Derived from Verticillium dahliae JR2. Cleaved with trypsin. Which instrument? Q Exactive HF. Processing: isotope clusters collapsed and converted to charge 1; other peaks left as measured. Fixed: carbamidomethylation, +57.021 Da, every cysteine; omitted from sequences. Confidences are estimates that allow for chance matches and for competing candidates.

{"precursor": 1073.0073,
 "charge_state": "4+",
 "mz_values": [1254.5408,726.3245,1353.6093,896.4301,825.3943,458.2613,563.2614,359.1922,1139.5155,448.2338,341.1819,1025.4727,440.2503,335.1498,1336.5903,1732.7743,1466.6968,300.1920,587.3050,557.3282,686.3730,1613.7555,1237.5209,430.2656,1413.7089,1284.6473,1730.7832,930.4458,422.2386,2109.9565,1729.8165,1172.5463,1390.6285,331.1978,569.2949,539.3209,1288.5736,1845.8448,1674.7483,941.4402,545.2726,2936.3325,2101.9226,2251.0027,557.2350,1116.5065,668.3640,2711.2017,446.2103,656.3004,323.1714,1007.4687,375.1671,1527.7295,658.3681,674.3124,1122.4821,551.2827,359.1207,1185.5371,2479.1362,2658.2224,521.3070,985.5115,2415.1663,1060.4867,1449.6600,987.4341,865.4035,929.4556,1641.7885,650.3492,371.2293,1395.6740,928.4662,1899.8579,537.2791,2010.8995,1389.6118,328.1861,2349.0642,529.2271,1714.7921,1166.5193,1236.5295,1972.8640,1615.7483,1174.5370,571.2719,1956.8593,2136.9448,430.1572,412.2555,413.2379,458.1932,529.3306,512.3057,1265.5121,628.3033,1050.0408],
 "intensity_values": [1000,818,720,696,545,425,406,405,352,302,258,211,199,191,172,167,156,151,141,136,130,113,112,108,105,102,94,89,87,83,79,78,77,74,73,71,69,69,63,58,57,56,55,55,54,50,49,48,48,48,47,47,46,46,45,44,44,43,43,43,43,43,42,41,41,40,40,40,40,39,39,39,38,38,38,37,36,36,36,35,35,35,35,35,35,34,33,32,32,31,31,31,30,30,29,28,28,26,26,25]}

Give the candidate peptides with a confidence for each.
VSTAVVEPYNAVLSTHSTIENSDCTFLVDNEAVYDICR
How sure: near certain

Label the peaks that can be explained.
[(1254.54, "y10"), (726.32, "y5"), (1353.61, "y11"), (896.43, "y7"), (825.39, "y6"), (458.26, "b5"), (563.26, "y4"), (359.19, "b4"), (1139.52, "y9"), (448.23, "y3"), (341.18, "b4-18"), (1025.47, "y8"), (440.25, "b5-18"), (335.15, "y2"), (1336.59, "y11-17"), (1466.70, "y12"), (300.19, "internal VLS"), (557.33, "b6"), (686.37, "b7"), (1613.76, "y13"), (1237.52, "y10-17"), (430.27, "a5"), (331.20, "a4"), (539.32, "b6-18"), (545.27, "internal PYNAV"), (668.36, "b7-18"), (1007.47, "y8-18"), (375.17, "internal PYN"), (1122.48, "y9-17"), (359.12, "internal DNE"), (2658.22, "b25-18"), (985.51, "b19^2"), (2415.17, "b23"), (1449.66, "y12-17"), (371.23, "internal TAVV"), (328.19, "internal VVE"), (1236.53, "y10-18"), (430.16, "internal DNEA"), (529.33, "a6"), (1050.04, "b20^2")]